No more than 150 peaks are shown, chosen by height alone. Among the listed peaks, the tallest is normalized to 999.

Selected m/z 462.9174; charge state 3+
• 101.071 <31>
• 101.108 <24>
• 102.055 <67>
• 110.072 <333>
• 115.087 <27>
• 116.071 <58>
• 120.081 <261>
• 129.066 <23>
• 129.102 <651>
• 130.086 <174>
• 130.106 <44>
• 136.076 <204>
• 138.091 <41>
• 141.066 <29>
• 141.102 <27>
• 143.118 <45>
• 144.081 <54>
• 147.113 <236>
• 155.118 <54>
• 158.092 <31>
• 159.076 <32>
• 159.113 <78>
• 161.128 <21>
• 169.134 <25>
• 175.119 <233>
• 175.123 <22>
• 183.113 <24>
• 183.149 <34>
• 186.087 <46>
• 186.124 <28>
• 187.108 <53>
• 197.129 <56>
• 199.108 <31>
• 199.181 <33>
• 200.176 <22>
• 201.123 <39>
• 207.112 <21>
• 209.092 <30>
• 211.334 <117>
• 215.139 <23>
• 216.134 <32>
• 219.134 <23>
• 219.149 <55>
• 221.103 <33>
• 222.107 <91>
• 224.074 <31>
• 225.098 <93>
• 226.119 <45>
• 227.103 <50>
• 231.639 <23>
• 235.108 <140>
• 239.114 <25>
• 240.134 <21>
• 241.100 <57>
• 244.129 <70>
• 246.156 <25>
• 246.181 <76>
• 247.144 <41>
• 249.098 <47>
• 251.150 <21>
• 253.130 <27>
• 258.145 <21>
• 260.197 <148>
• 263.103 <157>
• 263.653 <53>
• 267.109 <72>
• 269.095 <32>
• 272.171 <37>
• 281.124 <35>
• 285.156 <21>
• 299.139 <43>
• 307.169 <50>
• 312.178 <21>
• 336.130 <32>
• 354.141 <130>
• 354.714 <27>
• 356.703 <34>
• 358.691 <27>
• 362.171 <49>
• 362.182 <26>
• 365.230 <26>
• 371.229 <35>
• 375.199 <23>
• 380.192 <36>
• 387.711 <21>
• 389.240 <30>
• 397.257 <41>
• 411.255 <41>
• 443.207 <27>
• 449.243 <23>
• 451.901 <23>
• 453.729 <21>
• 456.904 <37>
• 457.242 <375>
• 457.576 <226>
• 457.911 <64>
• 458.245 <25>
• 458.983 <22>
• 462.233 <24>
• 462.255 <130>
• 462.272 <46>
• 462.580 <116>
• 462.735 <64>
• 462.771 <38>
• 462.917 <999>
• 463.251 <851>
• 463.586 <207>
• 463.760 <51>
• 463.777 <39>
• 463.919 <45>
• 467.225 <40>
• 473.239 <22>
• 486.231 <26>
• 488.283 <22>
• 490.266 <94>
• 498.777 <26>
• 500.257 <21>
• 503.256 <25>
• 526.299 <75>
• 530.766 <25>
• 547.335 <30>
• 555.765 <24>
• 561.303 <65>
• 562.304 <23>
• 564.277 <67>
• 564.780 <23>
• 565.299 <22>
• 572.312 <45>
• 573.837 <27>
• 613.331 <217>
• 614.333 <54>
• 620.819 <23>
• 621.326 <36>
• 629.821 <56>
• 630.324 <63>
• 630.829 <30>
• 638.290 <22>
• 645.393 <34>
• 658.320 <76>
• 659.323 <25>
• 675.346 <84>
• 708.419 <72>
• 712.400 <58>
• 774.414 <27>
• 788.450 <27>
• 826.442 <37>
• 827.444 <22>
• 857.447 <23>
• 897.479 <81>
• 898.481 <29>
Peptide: KDFVANVSHELK
Estimated probability: 0.99
Alternatives: none close
Mods: none
Error: +0.0 ppm
Share of listed intensity explained: 71%
Cleavages seen: 11 of 11
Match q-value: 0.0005
Protein's organism: Bacillus subtilis
Measured neutral mass: 1385.730 Da
Residues the ladder does not order: none
What each peak is: 101.11 [a1]; 102.06 [imm E]; 110.07 [imm H]; 120.08 [imm F]; 129.10 [y1-18]; 130.09 [y1-17]; 130.11 [y1-18+i]; 147.11 [y1]; 158.09 [int(AN-28)]; 159.11 [int(VS-28)]; 186.09 [int(AN)]; 187.11 [int(VS)]; 216.13 [a2]; 219.15 [int(FV-28)]; 225.10 [int(SH)]; 226.12 [b2-18]; 227.10 [b2-17]; 235.11 [int(DF-28)]; 239.11 [int(HE-28)]; 244.13 [b2]; 247.14 [int(FV)]; 249.10 [int(HE-18)]; 260.20 [y2]; 263.10 [int(DF)]; 263.65 [y4(2+)]; 267.11 [int(HE)]; 285.16 [int(VAN)]; 307.17 [y5(2+)]; 336.13 [int(SHE-18)]; 354.14 [int(SHE)]; 356.70 [y6(2+)]; 362.17 [int(DFV)]; 362.18 [int(HEL-18)]; 371.23 [y3-18]; 380.19 [int(HEL)]; 387.71 [b7(2+)]; 389.24 [y3]; 449.24 [y8(2+)]; 457.24 [p-17(3+)]; 457.58 [p-17(3+)+i]; 457.91 [p-17(3+)+2i]; 458.25 [p-17(3+)+3i]; 462.27 [a4]; 462.92 [p(3+)]; 463.25 [p(3+)+i]; 463.59 [p(3+)+2i]; 463.92 [p(3+)+3i]; 467.23 [int(SHEL)]; 473.24 [b4-17]; 490.27 [b4]; 498.78 [y9(2+)]; 526.30 [y4]; 555.77 [b10-17(2+)]; 561.30 [b5]; 562.30 [b5+i]; 564.28 [b10(2+)]; 564.78 [b10(2+)+i]; 572.31 [y10(2+)]; 613.33 [y5]; 614.33 [y5+i]; 620.82 [b11(2+)]; 629.82 [y11(2+)]; 630.32 [y11(2+)+i]; 630.83 [y11(2+)+2i]; 658.32 [b6-17]; 659.32 [b6-17+i]; 675.35 [b6]; 712.40 [y6]; 774.41 [b7]; 826.44 [y7]; 827.44 [y7+i]; 897.48 [y8]; 898.48 [y8+i]

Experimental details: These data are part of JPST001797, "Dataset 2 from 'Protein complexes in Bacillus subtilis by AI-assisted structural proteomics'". Origin (species): Bacillus subtilis subsp. subtilis str. 168. Digestion was done with trypsin. Tandem mass spectra were obtained on Q Exactive HF.